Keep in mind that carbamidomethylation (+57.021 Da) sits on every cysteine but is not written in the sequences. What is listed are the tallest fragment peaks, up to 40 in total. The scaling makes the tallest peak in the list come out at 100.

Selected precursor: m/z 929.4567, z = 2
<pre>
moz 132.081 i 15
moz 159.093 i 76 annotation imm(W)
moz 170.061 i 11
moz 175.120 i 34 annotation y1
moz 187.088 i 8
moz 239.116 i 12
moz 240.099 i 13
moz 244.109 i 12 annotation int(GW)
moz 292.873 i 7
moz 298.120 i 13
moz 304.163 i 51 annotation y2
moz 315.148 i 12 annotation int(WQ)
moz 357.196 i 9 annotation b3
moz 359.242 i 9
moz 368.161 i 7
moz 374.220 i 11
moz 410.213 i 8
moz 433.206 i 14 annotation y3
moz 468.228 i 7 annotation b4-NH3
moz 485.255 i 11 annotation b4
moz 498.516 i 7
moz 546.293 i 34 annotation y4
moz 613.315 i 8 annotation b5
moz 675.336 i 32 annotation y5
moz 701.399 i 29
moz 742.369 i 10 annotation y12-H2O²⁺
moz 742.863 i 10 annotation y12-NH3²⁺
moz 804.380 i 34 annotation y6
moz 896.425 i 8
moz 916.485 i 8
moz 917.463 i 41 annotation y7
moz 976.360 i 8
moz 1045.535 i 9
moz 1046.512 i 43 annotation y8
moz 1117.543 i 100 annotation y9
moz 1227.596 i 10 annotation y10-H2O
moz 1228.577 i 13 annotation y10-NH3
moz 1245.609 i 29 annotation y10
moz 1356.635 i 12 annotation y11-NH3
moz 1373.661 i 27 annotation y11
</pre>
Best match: LGWQQQAELQ(deam)ELEER
Conf.: 99%
Modified residues: deamidation on Q10 | Molecular formula: C80H124N22O29 | Precursor mass error: +4.5 ppm | Organism: Homo sapiens | Observed mass: 1856.899 Da | Order not fixed by the main ion series: L1-W3

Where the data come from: The origin of the sample is Homo sapiens. Digestion: trypsin. Fragmentation | HCD.